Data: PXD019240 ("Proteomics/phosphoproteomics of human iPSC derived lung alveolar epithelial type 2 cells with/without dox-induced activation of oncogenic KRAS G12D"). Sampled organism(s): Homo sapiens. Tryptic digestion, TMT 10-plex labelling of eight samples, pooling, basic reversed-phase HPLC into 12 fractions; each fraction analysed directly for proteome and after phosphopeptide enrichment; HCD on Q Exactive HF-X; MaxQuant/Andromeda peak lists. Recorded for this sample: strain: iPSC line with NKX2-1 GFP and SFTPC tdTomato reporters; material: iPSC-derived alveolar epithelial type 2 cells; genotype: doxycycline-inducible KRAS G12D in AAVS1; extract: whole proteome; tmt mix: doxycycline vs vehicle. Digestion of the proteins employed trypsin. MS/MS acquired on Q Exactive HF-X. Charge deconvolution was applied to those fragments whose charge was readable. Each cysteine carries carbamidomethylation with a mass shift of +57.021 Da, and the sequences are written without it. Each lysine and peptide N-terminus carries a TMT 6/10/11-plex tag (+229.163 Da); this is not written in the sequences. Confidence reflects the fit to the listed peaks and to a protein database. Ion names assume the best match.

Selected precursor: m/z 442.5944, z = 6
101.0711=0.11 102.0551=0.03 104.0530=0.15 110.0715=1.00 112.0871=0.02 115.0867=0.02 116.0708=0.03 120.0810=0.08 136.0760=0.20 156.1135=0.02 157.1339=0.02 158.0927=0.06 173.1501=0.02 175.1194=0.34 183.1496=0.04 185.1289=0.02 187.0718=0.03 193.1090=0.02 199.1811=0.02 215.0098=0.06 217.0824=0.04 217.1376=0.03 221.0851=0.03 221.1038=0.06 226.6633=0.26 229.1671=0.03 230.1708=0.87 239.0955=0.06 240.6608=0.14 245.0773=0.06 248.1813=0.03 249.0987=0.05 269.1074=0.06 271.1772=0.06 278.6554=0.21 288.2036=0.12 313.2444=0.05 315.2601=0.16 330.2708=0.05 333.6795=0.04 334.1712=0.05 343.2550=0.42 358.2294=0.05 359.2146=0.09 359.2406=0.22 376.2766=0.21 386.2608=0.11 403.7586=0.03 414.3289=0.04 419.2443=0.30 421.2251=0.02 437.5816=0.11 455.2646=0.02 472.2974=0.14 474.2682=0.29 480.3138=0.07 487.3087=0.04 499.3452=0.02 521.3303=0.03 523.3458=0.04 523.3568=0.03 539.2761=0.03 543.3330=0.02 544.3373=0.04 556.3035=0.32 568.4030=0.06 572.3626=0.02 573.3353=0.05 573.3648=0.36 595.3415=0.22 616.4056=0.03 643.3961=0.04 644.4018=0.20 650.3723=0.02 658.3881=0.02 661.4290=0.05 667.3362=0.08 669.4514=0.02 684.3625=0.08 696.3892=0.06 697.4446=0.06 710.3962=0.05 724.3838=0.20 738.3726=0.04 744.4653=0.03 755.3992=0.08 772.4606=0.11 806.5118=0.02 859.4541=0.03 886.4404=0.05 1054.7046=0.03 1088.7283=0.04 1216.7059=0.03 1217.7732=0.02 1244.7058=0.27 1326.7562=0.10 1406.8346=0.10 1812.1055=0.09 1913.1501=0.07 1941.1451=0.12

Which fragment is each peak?
175.1194	y_1 +R
288.2036	y_2 +L
359.2406	y_3 +A
474.2682	y_4 +D
573.3353	y_5 +V
710.3962	y_6 +H
1406.8346	y_10
343.2550	b_1 +L
480.3138	b_2 +H
240.6608	b_2^2+
595.3415	b_3 +D
724.3838	b_4 +E
1244.7058	b_6 +YK
1812.1055	b_9 +PLK
1941.1451	b_10 +E
158.0927	y_1-17
271.1772	y_2-17
278.6554	y_5-17^2+
315.2601	a_1
696.3892	a_4
1216.7059	a_6
1913.1501	a_10
157.1339	int. AL-28
185.1289	int. AL
187.0718	int. DA
217.0824	int. DE-28
245.0773	int. DE
487.3087	int. KE
521.3303	int. YK
568.4030	int. KPL
650.3723	int. EYK
697.4446	int. PLKE
102.0551	imm. E
110.0715	imm. H
112.0871	imm. R-17
136.0760	imm. Y
230.1708	cleaved tag

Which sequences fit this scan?
  LHDEYKPLKEHVDALR [99%]